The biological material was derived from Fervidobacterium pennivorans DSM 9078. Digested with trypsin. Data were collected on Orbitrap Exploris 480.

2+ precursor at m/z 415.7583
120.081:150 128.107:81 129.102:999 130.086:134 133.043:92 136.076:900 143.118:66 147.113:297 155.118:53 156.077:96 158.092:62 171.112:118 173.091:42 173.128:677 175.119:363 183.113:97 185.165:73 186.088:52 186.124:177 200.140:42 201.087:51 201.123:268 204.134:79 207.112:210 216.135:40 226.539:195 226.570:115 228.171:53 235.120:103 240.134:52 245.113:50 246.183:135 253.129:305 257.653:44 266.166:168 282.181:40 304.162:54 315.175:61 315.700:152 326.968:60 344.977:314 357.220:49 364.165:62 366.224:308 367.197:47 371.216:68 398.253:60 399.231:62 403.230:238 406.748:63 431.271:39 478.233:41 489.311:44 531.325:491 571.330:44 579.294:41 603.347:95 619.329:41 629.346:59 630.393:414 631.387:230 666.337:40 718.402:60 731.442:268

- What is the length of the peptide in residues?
  It has 7 residues.

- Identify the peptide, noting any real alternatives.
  {"VTVKVER": "99%"}

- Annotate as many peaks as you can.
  {"y1": 175.119, "y2": 304.162, "y3": 403.230, "y4": 531.325, "y4^2": 266.166, "y5": 630.393, "y5^2": 315.700, "y6": 731.442, "y6^2": 366.224, "b2": 201.123, "y1-NH3": 158.092, "y4-NH3^2": 257.653, "y6-H2O^2": 357.220, "b2-H2O": 183.113, "b3-H2O": 282.181, "a2": 173.128}